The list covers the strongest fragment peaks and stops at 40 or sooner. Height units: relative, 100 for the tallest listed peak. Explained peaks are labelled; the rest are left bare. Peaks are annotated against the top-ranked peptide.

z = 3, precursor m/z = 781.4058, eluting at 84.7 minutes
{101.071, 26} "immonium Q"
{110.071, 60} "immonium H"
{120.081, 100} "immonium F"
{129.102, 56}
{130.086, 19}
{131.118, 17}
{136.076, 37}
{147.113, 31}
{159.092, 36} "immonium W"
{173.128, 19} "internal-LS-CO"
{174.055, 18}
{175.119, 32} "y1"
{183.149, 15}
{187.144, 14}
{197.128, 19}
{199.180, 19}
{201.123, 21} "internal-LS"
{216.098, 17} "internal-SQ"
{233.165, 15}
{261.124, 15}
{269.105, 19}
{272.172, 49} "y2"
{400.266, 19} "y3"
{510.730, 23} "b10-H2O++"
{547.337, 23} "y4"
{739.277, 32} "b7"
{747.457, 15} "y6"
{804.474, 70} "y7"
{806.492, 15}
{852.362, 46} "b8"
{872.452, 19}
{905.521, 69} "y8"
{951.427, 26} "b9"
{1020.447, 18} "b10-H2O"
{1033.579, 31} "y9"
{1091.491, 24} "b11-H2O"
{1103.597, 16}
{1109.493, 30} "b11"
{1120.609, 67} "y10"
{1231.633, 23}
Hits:
- N[Deamidated]DWHGGAIVSALSQTGSLFKPR [fairly high]
PTMs: deamidation on N1
Intensity explained: 70%
Bonds covered: 13 of 21
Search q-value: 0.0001
Order not fixed by the main ion series: N1-A7, S10-A11, S17-L18

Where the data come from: The sample comes from Homo sapiens. Recorded for this sample: strain: VCaP; material: prostate cancer cell line. Protein digestion was performed with trypsin. How were the spectra acquired? On Q Exactive Plus, using HCD.